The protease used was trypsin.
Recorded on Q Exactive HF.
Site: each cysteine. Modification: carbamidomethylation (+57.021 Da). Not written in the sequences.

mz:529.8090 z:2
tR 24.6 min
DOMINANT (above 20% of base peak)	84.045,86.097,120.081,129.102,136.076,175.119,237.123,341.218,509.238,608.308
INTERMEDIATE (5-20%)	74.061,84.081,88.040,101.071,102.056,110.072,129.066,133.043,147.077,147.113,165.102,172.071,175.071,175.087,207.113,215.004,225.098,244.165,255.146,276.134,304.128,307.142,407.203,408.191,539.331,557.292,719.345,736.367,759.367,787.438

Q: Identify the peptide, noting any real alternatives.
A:
1) YSRLPVAPR (0.95)

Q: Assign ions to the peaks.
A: Imm-L/I at 86.097, Imm-Y at 136.076, y1 at 175.119, y2-NH3 at 255.146, b3 at 407.203, y5 at 539.331, b7 at 787.438

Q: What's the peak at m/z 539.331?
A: m/z 539.331 corresponds to y5, i.e. the last 5 residues (PVAPR), charge 1+.

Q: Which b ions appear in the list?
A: b3 and b7.